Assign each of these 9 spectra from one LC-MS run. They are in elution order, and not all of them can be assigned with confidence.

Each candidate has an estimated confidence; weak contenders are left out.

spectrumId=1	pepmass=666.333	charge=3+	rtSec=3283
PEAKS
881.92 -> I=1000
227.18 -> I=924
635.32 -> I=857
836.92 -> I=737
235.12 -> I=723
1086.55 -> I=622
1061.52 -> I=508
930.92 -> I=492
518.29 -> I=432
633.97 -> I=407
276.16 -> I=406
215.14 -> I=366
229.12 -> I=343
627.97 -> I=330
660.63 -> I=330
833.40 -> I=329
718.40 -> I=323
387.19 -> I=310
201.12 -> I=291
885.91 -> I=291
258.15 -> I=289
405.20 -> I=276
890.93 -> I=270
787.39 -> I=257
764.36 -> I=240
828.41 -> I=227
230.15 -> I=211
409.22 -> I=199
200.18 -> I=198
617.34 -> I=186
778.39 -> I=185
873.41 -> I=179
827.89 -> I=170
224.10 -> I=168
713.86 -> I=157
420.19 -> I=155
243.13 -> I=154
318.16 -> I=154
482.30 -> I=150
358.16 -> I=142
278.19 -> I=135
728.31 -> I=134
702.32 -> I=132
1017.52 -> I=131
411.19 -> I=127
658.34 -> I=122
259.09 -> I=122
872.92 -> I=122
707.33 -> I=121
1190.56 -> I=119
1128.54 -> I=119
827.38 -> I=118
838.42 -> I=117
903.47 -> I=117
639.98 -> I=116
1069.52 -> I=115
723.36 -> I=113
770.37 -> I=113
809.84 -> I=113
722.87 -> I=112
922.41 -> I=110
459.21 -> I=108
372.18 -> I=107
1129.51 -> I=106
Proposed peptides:
- IIVEETKS[Phospho]NGQTVIEEK: 0.85
- IIVEET[Phospho]KSNGQTVIEEK: 0.15
Same sequence; the site is what is uncertain.
Modified residues: phosphorylation on S8
Calculated mass: 1995.9766 Da
Fragment assignments (top candidate): 276.16 (y2+ +EK) | 405.20 (y3+ +E) | 518.29 (y4+ +I) | 617.34 (y5+ +V) | 718.40 (y6+ +T) | 903.47 (y8+ +GQ) | 1017.52 (y9+ +N) | 707.33 (y12++ +TKS[Phospho]) | 885.91 (y15++ +VEE) | 227.18 (b2+ +II) | 258.15 (y2-H2O+) | 387.19 (y3-H2O+) | 1086.55 (y10-H3PO4+) | 658.34 (y12-H3PO4++) | 722.87 (y13-H3PO4++) | 787.39 (y14-H3PO4++) | 827.38 (y14-H2O++) | 836.92 (y15-H3PO4++) | 358.16 (VEE internal) | 372.18 (IEE internal) | 459.21 (VEET internal) | 723.36 (y13-H3PO4++ 13C)

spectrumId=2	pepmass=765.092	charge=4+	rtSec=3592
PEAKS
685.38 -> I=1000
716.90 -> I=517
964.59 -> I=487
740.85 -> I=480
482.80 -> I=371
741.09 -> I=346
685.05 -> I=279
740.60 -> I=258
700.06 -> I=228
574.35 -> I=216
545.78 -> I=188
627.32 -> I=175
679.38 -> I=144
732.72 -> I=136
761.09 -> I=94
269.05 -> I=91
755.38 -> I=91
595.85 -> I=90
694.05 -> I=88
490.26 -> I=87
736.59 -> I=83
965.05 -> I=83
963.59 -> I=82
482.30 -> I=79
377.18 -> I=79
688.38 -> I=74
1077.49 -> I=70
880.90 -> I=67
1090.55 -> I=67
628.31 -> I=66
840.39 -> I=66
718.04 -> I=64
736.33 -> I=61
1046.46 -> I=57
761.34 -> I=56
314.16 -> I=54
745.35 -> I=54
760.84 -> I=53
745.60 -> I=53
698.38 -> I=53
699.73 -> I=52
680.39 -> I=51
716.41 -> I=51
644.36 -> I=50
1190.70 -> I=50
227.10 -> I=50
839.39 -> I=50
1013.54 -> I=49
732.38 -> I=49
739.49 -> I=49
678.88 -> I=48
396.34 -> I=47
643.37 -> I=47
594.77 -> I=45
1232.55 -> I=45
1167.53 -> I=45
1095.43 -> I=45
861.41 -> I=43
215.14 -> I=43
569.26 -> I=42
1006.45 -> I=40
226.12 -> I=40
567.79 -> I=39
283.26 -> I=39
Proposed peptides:
- LESYRPDTDLSREDT[Phospho]GC[Carbamidomethyl]NLQHISDR: 0.60
- LESYRPDTDLS[Phospho]REDTGC[Carbamidomethyl]NLQHISDR: 0.20
- other: 0.20
Same sequence; the site is what is uncertain.
Protein match: Cyclin-Y (CCNY, Q8ND76)
Location: 23-47
Fragment assignments (top candidate): 377.18 (y3+ +SDR) | 490.26 (y4+ +I) | 627.32 (y5+ +H) | 314.16 (y5++) | 755.38 (y6+ +Q) | 861.41 (b7+) | 1077.49 (b9+ +TD) | 839.39 (b14++) | 1095.43 (b18++) | 880.90 (b15-H3PO4++) | 1046.46 (b18-H3PO4++) | 215.14 (a2+)

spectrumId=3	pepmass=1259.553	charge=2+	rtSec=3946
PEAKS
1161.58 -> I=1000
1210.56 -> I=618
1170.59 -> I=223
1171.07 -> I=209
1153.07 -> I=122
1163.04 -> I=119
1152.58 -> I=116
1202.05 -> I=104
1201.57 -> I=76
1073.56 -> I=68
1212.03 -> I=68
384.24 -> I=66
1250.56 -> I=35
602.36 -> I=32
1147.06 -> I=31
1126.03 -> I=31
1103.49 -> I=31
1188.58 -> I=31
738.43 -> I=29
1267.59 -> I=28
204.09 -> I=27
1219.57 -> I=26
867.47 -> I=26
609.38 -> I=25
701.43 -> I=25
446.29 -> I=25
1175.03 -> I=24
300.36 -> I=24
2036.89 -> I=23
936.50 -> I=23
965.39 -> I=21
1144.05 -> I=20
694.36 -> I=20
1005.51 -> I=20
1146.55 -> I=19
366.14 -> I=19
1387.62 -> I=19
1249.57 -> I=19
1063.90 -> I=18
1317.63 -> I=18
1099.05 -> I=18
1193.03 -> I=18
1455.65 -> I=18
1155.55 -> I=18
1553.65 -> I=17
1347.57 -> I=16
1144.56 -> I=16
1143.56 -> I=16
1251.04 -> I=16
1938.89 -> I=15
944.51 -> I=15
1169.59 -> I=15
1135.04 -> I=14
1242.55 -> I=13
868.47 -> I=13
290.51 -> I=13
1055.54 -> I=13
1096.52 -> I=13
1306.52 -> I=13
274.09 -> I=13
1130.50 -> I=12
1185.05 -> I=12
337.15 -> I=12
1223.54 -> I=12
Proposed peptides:
- VQRPKEES[Phospho]S[Phospho]EDENEVSNILR: 0.99
Modified residues: phosphorylation on S8 and phosphorylation on S9
Calculated mass: 2517.0786 Da
Protein match: OTU domain-containing protein 4 (OTUD4, Q01804)
Location: 1016-1035
Fragment assignments: 602.36 (y5+) | 701.43 (y6+ +V) | 944.51 (y8+ +NE) | 1073.56 (y9+ +E) | 1188.58 (y10+ +D) | 1317.63 (y11+ +E) | 384.24 (b3+ +VQR) | 609.38 (b5+ +PK) | 738.43 (b6+ +E) | 867.47 (b7+ +E) | 1055.54 (y9-H2O+) | 1170.59 (y10-H2O+) | 1553.65 (y13-H3PO4+) | 2036.89 (y17-H3PO4+) | 936.50 (b8-H3PO4+) | 1103.49 (b9-H3PO4+) | 1347.57 (b11-H3PO4+) | 1210.56 (precursor-H3PO4++) | 1250.56 (precursor-H2O++) | 1251.04 (precursor-NH3++)

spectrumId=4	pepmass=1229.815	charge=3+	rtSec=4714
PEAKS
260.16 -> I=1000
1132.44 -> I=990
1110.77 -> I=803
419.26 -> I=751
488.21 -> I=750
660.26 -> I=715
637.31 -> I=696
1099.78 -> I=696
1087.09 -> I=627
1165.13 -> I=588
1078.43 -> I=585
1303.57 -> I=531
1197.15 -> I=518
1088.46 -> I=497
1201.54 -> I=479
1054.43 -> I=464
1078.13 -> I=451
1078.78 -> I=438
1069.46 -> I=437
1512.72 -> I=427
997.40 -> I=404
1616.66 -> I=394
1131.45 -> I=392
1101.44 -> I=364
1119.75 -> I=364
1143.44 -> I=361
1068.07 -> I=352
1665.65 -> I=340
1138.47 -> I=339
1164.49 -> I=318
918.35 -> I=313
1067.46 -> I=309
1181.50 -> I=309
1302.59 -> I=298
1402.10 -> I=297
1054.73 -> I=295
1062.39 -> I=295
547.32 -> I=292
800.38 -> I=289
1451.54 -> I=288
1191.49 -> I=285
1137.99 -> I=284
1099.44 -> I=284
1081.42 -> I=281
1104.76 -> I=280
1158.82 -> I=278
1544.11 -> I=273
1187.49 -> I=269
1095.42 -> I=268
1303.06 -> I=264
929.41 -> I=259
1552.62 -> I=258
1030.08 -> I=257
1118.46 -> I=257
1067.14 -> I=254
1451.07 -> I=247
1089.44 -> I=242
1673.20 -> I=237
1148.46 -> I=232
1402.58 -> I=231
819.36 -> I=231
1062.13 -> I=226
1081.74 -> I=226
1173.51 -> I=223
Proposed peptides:
- TRDDGDEEGLLTHS[Phospho]EEELEHSQDT[Phospho]DADDGALQ: 0.80
- TRDDGDEEGLLTHS[Phospho]EEELEHS[Phospho]QDTDADDGALQ: 0.05
Same sequence; the site is what is uncertain.
Protein match: RNA-binding protein Raly (RALY, Q9UKM9)
Location: 275-306
Fragment assignments (top candidate): 260.16 (y2+ +LQ) | 488.21 (b4+) | 660.26 (b6+ +GD) | 918.35 (b8+ +EE) | 1088.46 (b10+ +GL) | 1201.54 (b11+ +L) | 1302.59 (b12+ +T) | 997.40 (b17++) | 1118.46 (b19++ +LE) | 819.36 (b15-H3PO4++) | 1069.46 (b19-H3PO4++) | 1137.99 (b20-H3PO4++) | 1303.06 (b23-H3PO4++) | 1451.07 (b25-H3PO4++) | 1544.11 (b27-H3PO4++) | 1665.65 (b30-H3PO4++) | 1197.15 (precursor-H3PO4+++) | 1303.57 (b23-H3PO4++ 13C)

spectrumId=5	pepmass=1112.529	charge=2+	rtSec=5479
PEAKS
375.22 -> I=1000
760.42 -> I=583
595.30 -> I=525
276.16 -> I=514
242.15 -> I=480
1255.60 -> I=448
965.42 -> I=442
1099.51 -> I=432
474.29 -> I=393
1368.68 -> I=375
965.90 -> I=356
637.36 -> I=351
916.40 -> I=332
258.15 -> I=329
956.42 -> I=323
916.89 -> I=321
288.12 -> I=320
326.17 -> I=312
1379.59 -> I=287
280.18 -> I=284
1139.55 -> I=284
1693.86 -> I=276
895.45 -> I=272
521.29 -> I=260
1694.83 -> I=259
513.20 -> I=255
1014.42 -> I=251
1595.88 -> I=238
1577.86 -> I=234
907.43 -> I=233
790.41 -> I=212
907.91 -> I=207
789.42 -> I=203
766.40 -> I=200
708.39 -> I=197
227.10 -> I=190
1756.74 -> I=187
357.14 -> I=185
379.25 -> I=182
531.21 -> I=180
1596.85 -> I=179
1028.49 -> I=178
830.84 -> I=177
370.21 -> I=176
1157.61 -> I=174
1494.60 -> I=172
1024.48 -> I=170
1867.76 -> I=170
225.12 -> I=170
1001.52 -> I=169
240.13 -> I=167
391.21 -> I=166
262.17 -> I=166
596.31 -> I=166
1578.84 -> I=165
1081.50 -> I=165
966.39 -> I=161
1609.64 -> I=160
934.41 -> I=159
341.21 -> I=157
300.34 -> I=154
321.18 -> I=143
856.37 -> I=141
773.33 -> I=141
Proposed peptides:
- AEGDGTPEVLGVATS[Phospho]PAASLSSK: 0.85
- other: 0.15
Modified residues: phosphorylation on S15
Calculated mass: 2223.0308 Da
Protein match: Homeobox protein SIX6 (SIX6, O95475)
Location: 207-229
Fragment assignments: 321.18 (y3+ +SSK) | 521.29 (y5+ +SL) | 760.42 (y8+ +PAA) | 1028.49 (y10+ +TS[Phospho]) | 1099.51 (y11+ +A) | 1255.60 (y13+ +GV) | 1368.68 (y14+ +L) | 1693.86 (y17+ +PEV) | 531.21 (b6+) | 856.37 (b9+ +PEV) | 1001.52 (y11-H3PO4+) | 1081.50 (y11-H2O+) | 1157.61 (y13-H3PO4+) | 1595.88 (y17-H3PO4+) | 513.20 (b6-H2O+) | 240.13 (PAA internal) | 326.17 (PEV internal)

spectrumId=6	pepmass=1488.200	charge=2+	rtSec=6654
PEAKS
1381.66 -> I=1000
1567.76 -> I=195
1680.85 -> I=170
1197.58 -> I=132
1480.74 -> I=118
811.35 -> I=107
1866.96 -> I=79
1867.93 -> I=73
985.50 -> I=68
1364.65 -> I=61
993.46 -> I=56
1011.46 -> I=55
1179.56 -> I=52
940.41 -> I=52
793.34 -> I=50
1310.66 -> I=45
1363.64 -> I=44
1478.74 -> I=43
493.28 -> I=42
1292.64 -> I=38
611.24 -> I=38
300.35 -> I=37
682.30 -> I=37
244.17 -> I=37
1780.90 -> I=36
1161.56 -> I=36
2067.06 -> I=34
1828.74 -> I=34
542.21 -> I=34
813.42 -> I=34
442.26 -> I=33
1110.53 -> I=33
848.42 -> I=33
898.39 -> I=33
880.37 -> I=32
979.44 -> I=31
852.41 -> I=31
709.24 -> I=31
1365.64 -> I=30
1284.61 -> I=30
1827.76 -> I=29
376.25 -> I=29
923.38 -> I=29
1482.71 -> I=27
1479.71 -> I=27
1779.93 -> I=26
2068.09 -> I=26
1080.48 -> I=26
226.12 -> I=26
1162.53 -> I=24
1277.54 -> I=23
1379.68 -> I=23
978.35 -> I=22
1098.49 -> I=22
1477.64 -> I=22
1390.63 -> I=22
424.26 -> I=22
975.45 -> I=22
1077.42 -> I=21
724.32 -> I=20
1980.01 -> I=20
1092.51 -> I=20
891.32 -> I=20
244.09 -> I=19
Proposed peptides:
- SLS[Phospho]PEDAESLSVLSVPSPDTANQEPTPK: 0.80
- S[Phospho]LSPEDAESLSVLSVPSPDTANQEPTPK: 0.15
Same sequence; the site is what is uncertain.
Protein match: Microtubule-associated protein 1A (MAP1A, P78559)
Location: 1144-1171
Fragment assignments (top candidate): 244.17 (y2+ +PK) | 442.26 (y4+ +PT) | 813.42 (y7+ +NQE) | 985.50 (y9+ +TA) | 1197.58 (y11+ +PD) | 1284.61 (y12+ +S) | 1381.66 (y13+ +P) | 1480.74 (y14+ +V) | 1567.76 (y15+ +S) | 1680.85 (y16+ +L) | 1779.93 (y17+ +V) | 1866.96 (y18+ +S) | 1980.01 (y19+ +L) | 2067.06 (y20+ +S) | 709.24 (b6+) | 424.26 (y4-H2O+) | 1179.56 (y11-H2O+) | 1363.64 (y13-H2O+) | 1364.65 (y13-NH3+) | 682.30 (b7-H3PO4+) | 811.35 (b8-H3PO4+) | 891.32 (b8-H2O+) | 898.39 (b9-H3PO4+) | 978.35 (b9-H2O+) | 1011.46 (b10-H3PO4+) | 1098.49 (b11-H3PO4+) | 1277.54 (b12-H2O+) | 1310.66 (b13-H3PO4+) | 1390.63 (b13-H2O+) | 1477.64 (b14-H2O+) | 542.21 (PEDAE internal)

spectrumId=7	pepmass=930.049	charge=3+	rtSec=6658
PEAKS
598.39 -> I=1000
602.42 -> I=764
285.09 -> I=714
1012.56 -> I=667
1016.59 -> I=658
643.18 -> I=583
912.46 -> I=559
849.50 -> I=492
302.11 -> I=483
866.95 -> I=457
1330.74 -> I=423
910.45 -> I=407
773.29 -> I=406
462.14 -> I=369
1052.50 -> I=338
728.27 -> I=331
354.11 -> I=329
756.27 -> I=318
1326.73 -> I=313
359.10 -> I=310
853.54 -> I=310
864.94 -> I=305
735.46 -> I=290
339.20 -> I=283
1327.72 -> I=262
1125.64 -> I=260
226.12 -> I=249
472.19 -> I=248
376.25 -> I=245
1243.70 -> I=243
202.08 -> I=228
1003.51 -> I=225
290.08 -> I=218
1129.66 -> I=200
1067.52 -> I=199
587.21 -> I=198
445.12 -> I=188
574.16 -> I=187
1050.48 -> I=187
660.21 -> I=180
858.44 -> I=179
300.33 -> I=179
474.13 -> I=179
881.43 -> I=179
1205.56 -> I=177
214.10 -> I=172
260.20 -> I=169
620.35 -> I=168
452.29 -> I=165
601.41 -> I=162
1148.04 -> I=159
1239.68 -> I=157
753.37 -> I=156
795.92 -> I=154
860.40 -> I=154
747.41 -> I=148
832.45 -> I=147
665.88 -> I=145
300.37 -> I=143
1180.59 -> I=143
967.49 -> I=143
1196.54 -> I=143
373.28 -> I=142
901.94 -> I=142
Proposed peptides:
- WDC[Carbamidomethyl]ES[Phospho]IC[Carbamidomethyl]S[Phospho]TYSNLYNHPQLIK: 0.80
- WDC[Carbamidomethyl]ES[Phospho]IC[Carbamidomethyl]ST[Phospho]YSNLYNHPQLIK: 0.15
Same sequence; the site is what is uncertain.
Protein match: Protein LTV1 homolog (LTV1, Q96GA3)
Location: 348-368
Fragment assignments (top candidate): 260.20 (y2+ +IK) | 373.28 (y3+ +L) | 598.39 (y5+ +PQ) | 735.46 (y6+ +H) | 849.50 (y7+ +N) | 1012.56 (y8+ +Y) | 1125.64 (y9+ +L) | 1239.68 (y10+ +N) | 620.35 (y10++) | 1326.73 (y11+ +S) | 795.92 (y13++ +TY) | 302.11 (b2+ +WD) | 462.14 (b3+ +C[Carbamidomethyl]) | 910.45 (y15-H3PO4++) | 1050.48 (y17-H3PO4++) | 660.21 (b5-H3PO4+) | 773.29 (b6-H3PO4+) | 339.20 (PQL internal) | 452.29 (PQLI internal)

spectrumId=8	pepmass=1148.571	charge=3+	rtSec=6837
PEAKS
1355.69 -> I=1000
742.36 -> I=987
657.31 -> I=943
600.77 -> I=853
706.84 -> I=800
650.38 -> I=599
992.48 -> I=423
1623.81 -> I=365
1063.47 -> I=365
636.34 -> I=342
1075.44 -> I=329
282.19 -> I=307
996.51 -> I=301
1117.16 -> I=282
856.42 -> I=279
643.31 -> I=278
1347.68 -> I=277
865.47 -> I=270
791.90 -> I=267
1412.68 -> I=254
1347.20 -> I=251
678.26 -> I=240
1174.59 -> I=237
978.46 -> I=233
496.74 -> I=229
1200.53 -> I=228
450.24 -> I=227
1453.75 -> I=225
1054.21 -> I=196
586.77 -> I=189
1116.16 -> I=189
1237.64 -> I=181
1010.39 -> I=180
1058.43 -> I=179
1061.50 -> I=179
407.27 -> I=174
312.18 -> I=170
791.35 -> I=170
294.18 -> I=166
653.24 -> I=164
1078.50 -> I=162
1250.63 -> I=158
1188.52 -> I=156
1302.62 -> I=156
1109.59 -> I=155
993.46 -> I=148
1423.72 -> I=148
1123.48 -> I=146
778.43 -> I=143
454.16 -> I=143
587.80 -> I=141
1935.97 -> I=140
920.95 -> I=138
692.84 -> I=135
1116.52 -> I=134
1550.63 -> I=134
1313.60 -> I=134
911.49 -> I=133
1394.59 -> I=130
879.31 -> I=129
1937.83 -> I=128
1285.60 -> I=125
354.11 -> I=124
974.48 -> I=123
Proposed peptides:
- SVS[Phospho]PSPVPLSSNYIAQISNGQQLMSQPQLHR: 0.50
- S[Phospho]VSPSPVPLSSNYIAQISNGQQLMSQPQLHR: 0.30
- SVSPS[Phospho]PVPLSSNYIAQISNGQQLMSQPQLHR: 0.10
Same sequence; the site is what is uncertain.
Protein match: Kinesin-like protein KIF23 (KIF23, Q02241)
Location: 682-712
Fragment assignments (top candidate): 312.18 (y2+ +HR) | 650.38 (y5+ +PQL) | 778.43 (y6+ +Q) | 865.47 (y7+ +S) | 996.51 (y8+ +M) | 1109.59 (y9+ +L) | 1237.64 (y10+ +Q) | 1623.81 (y14+) | 1935.97 (y17+ +AQI) | 1250.63 (y22++) | 1355.69 (y24++ +PL) | 1453.75 (y26++ +PV) | 354.11 (b3+ +SVS[Phospho]) | 1347.68 (y11-H2O+) | 1347.20 (y24-NH3++) | 636.34 (b7-H3PO4+) | 294.18 (PVP internal) | 407.27 (PVPL internal)

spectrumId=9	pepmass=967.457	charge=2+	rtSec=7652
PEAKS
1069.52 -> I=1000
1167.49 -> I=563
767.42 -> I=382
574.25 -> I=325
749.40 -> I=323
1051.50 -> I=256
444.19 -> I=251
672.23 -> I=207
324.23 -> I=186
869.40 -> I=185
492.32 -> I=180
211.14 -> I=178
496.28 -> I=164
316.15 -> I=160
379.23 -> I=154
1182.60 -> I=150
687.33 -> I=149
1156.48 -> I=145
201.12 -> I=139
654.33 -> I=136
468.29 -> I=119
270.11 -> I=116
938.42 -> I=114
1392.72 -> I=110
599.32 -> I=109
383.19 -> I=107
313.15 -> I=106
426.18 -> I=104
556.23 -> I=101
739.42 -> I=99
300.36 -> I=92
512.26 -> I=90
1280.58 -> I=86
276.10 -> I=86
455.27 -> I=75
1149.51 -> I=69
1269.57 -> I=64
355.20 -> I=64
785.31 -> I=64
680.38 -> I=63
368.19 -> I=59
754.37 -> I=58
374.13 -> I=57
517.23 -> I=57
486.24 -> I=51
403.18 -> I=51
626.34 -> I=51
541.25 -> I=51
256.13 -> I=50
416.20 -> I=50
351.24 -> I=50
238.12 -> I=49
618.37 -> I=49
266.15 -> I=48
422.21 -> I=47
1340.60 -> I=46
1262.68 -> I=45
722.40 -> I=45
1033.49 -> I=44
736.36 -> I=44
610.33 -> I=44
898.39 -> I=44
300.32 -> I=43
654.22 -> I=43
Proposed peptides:
- MGSPAPLLPGDLLGGGSDS[Phospho]I: 0.85
- MGSPAPLLPGDLLGGGS[Phospho]DSI: 0.15
Same sequence; the site is what is uncertain.
Modified residues: phosphorylation on S19
Calculated mass: 1932.8904 Da
Protein match: Trinucleotide repeat-containing gene 6B protein (TNRC6B, Q9UPQ9)
Location: 1814-1833
Fragment assignments (top candidate): 672.23 (y7+) | 785.31 (y8+ +L) | 898.39 (y9+ +L) | 1167.49 (y12+ +PGD) | 1280.58 (y13+ +L) | 276.10 (b3+ +MGS) | 444.19 (b5+ +PA) | 541.25 (b6+ +P) | 654.33 (b7+ +L) | 767.42 (b8+ +L) | 1262.68 (b13+) | 201.12 (y2-H3PO4+) | 316.15 (y3-H3PO4+) | 403.18 (y4-H3PO4+) | 517.23 (y6-H3PO4+) | 574.25 (y7-H3PO4+) | 654.22 (y7-H2O+) | 687.33 (y8-H3PO4+) | 1069.52 (y12-H3PO4+) | 1182.60 (y13-H3PO4+) | 426.18 (b5-H2O+) | 749.40 (b8-H2O+) | 416.20 (a5+) | 626.34 (a7+) | 739.42 (a8+) | 211.14 (PL internal) | 238.12 (SPA-H2O internal) | 256.13 (SPA internal) | 266.15 (PAP internal) | 270.11 (PGD internal) | 313.15 (GSPA internal) | 324.23 (PLL internal) | 379.23 (PAPL internal) | 383.19 (LPGD internal) | 492.32 (PAPLL internal) | 496.28 (PGDLL internal)

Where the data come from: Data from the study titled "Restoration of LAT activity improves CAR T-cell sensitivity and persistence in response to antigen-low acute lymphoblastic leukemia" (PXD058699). This sample is of Homo sapiens origin. Sample details: strain: Jurkat (CD22BBz CAR clone) co-incubated with NALM6; material: cells; time: 15 min co-incubation; extract: phosphopeptides (TiO2 and Fe-NTA enrichment); fraction: high pH fraction 6. The proteins had been digested by trypsin. Instrument and fragmentation method: Q Exactive HF-X, HCD.